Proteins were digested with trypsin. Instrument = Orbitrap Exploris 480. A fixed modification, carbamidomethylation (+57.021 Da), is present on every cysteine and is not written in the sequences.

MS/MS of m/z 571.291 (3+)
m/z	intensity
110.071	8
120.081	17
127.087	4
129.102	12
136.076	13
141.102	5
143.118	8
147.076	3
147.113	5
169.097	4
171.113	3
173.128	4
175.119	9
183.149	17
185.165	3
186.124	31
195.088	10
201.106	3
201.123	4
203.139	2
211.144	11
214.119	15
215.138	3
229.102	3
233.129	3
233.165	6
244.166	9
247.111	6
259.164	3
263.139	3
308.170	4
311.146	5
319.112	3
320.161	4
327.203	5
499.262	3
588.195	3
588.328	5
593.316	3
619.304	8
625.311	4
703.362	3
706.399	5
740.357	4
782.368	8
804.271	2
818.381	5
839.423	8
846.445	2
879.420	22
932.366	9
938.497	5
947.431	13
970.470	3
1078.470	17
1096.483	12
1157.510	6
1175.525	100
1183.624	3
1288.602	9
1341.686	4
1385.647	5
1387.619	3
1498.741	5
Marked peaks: 1175.525 is y10, 186.124 is a2, 183.149 is internal LP-CO, 1078.470 is y9, 214.119 is b2, 947.431 is y8, 129.102 is y1-H2O, 211.144 is internal LP, 1288.602 is y11, 244.166 is y2, 1157.510 is y10-H2O, 327.203 is b3, 147.113 is y1, 1498.741 is y13, 818.381 is y7, 201.106 is internal PM-CO, 703.362 is y6, 588.195 is internal PMEDD, 229.102 is internal PM
Candidate sequences:
#1 NVLPLPMEDDSEKPK (confidence 0.99)
Monoisotopic mass: 1710.8498 Da
Explained intensity: 52%
Precursor neutral mass: 1710.851 Da
Order not shown by the fragments: N1-V2, D10-K13